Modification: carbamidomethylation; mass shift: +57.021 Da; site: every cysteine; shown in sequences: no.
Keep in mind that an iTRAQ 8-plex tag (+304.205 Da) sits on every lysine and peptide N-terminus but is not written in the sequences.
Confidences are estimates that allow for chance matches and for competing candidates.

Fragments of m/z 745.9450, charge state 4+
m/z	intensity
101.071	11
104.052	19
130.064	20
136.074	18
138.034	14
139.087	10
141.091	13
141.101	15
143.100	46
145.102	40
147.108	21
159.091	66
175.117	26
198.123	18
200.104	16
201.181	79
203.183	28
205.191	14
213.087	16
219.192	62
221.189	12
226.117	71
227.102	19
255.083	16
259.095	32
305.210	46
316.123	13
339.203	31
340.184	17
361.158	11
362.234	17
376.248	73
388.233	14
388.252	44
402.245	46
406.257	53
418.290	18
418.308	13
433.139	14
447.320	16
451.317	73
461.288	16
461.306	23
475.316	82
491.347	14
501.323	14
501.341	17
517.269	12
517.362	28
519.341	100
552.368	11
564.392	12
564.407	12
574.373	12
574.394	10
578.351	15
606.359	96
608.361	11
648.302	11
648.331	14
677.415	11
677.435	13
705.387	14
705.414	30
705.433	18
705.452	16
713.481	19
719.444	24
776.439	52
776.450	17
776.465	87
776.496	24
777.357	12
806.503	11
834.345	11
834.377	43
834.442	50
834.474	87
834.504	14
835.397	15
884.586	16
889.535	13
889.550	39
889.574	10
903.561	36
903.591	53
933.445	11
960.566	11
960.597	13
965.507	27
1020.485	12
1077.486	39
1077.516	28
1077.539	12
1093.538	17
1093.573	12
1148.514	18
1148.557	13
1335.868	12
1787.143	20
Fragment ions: 451.317 [y1], 564.407 [y2], 903.591 [y5], 1335.868 [y6], 1787.143 [y10], 406.257 [b1], 519.341 [b2], 705.433 [b3], 834.474 [b4], 965.507 [b5], 1093.573 [b6], 501.341 [b2-H2O], 491.347 [a2], 677.435 [a3], 339.203 [int PQI], 340.184 [int PEL], 884.586 [int PQIIK], 101.071 [immonium Q], 104.052 [immonium M], 159.091 [immonium W], 305.210 [whole tag]
Peptide candidates:
  TLWEMQTPQIIKPELLK: 99%
PTMs: only the fixed ones; Theoretical neutral mass: 2979.7599 Da; Mass error: -3.0 ppm; From protein: 2-C-methyl-D-erythritol 4-phosphate cytidylyltransferase, chloroplastic (Ahy_B01g056256, A0A445AYE6); Location: 271-287; Organism: Arachis hypogaea; Observed mass: 2979.751 Da; Order not fixed by the main ion series: P8-I11, P13-L15
Probable co-eluting peptide: AVMIGLAQAGSVGEMDINR, 3+, precursor 746.06. Ions: 175.117 [y1], 402.245 [y3], 475.316 [b2], 517.269 [y4], 606.359 [b3], 719.444 [b4], 776.465 [b5], 777.357 [y6], 834.377 [y7], 889.550 [b6], 933.445 [y8], 1020.485 [y9]

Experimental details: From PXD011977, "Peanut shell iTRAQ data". The sample analysed here came from Arachis hypogaea. Experimental condition: run type: fraction series; material: shell; extract: high-pH reversed-phase peptide fraction; itraq channels: mixed treatment conditions. Proteolysis: trypsin. The instrument was TripleTOF 5600.